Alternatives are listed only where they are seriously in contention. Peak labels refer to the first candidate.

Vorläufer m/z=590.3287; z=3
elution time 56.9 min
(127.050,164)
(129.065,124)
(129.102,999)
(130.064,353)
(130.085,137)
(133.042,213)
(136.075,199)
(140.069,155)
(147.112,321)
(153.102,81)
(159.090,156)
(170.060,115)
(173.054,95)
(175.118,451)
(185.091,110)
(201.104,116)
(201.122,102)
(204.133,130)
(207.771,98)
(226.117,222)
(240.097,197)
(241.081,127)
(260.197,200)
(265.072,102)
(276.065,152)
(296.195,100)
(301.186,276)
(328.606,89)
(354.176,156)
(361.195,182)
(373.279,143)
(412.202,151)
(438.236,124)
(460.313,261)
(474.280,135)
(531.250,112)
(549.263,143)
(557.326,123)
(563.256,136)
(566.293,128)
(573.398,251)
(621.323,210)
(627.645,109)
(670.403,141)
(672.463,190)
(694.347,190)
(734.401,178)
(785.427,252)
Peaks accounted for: y1-H2O 129.102, y1-NH3 130.085, y1 147.112, y2 260.197, int. PQQ 354.176, y3 373.279, b7-H2O^2 412.202, b4-H2O 438.236, y4 460.313, b9^2 549.263, b5-H2O 566.293, y5 573.398, y6 672.463, b6-H2O 694.347
Candidates: {"ETKPQQEQQVLSLLK": "fairly confident"}
Formula: C77H133N21O26
Calculated monoisotopic mass: 1767.9731 Da
Matched intensity: 38%
Bonds covered: 6 of 14
Source protein: Formyltetrahydrofolate deformylase (purU, A0A0K2G6V3)
Position in protein: 151-165
Species: Nitrospira moscoviensis
Order not shown by the fragments: E1-Q9

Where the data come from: The sample analysed here came from Nitrospira moscoviensis. Experimental condition: run type: fraction series; strain: M-1; genome: NZ_CP011801.1; material: cells; medium: NOB mineral salts medium with nitrite; setting: membrane bioreactor, steady state; extract: soluble protein fraction, high pH reversed-phase fractionated; fraction: high pH fraction 8. The protease here was trypsin. Analysis was carried out on Q Exactive.